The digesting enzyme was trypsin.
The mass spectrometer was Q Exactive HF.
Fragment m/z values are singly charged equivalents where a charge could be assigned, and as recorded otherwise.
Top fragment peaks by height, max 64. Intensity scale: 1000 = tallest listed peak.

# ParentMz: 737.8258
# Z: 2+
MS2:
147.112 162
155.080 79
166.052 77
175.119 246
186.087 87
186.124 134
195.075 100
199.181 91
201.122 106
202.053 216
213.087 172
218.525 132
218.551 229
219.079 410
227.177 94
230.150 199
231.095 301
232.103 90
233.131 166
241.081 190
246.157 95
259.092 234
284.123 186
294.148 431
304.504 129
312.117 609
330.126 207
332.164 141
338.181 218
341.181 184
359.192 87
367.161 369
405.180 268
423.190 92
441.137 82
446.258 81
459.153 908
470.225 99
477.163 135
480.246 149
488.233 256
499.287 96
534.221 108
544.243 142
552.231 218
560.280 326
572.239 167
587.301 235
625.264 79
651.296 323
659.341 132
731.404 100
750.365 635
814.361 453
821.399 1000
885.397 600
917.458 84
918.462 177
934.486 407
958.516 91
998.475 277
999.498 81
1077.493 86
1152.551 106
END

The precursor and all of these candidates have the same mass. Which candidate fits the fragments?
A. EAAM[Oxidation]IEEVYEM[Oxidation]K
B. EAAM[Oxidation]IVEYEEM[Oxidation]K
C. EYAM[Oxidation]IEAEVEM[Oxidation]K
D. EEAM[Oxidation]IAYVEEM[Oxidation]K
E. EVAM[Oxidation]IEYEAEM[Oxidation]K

D = EEAM[Oxidation]IAYVEEM[Oxidation]K.

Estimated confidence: high
Explained peaks:
821.399 y7-CH4SO+
459.153 b4-H2O+
750.365 y6-CH4SO+
312.117 b3-H2O+
885.397 y7+
814.361 y6+
294.148 y2+
219.079 int(AM[Oxidation])
934.486 y8-CH4SO+
651.296 y5+
231.095 a2+
998.475 y8+
405.180 y3-H2O+
488.233 y4-CH4SO+
587.301 y5-CH4SO+
259.092 b2+
552.231 y4+
330.126 b3+
230.150 y2-CH4SO+
241.081 b2-H2O+
572.239 b5-H2O+
147.112 y1+
332.164 int(AM[Oxidation]I)
477.163 b4+
534.221 y4-H2O+
1152.551 y10-CH4SO+
423.190 y3+
359.192 y3-CH4SO+